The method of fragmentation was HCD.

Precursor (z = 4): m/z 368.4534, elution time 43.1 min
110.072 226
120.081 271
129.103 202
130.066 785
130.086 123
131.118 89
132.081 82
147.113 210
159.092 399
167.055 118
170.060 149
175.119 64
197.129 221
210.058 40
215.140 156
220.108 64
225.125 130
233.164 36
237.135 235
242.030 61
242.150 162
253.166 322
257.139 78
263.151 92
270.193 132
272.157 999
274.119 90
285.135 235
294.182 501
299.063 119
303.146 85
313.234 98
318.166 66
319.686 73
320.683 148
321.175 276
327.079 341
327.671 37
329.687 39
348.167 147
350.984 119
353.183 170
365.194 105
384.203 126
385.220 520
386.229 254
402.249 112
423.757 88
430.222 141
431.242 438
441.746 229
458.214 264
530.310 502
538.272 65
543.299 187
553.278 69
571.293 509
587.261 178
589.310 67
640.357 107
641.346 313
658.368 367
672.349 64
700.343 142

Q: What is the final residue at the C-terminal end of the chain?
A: Lysine (K)

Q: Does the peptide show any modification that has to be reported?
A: No reportable modification.

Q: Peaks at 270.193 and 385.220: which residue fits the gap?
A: gap=115.027; residue=aspartate (D); residue mass=115.027

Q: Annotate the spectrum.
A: 385.220 [b3] | 530.310 [y4] | 294.182 [y2] | 431.242 [y3] | 159.092 [immonium W] | 658.368 [y5] | 253.166 [b2-NH3] | 641.346 [y5-NH3] | 321.175 [y5-NH3++] | 120.081 [immonium F] | 458.214 [internal-RDW] | 386.229 [y6++] | 237.135 [internal-VH] | 285.135 [internal-HF] | 441.746 [y7-H2O++] | 110.072 [immonium H] | 147.113 [y1] | 129.103 [y1-H2O] | 587.261 [internal-RDWE] | 242.150 [internal-LQ] | 700.343 [b5] | 270.193 [b2] | 384.203 [internal-VHF] | 130.086 [y1-NH3] | 365.194 [internal-QVH] | 257.139 [internal-HF-CO] | 589.310 [b9++] | 672.349 [a5] | 329.687 [y5++]

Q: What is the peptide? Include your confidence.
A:
- LRDWELQVHFK: 0.99